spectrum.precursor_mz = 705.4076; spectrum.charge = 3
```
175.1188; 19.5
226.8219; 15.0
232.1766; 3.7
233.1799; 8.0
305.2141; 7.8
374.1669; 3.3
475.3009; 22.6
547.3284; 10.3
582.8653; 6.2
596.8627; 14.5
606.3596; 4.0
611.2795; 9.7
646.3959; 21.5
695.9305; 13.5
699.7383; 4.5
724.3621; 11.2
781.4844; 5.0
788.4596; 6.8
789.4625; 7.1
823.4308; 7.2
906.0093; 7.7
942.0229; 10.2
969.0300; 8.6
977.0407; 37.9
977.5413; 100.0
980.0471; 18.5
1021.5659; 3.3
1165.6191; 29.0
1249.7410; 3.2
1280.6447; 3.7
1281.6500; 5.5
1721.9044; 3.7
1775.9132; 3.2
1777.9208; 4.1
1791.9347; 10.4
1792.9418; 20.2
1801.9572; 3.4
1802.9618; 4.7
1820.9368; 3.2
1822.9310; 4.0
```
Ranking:
* [+304.2071]-PK[+304.2071]DGSVVVLGYTDR (confident, 99%)
Mods: a TMTpro tag on the N-terminus and a TMTpro tag on K2 | Elemental formula: C82[13C]14H158N20[15N]4O28 | Calculated mass: 2113.2028 Da | Mass error: -0.9 ppm | Backbone bonds with an ion: 8 of 13 | Termini: one end was not made by the enzyme
Fragment assignments:
y(1): 175.1188
whole tag: 305.2141
y(3)-NH3: 374.1669
b(3)^2: 475.3009
b(5)^2: 547.3284
b(6)^2: 596.8627
y(5): 611.2795
b(7)^2: 646.3959
b(8)^2: 695.9305
parent-NH3^3: 699.7383
y(6): 724.3621
y(7): 823.4308
y(9): 1021.5659
y(11): 1165.6191
y(12): 1280.6447
y(12) M+1: 1281.6500

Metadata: Digestion: trypsin. Tandem mass spectra were obtained on Orbitrap Fusion Lumos.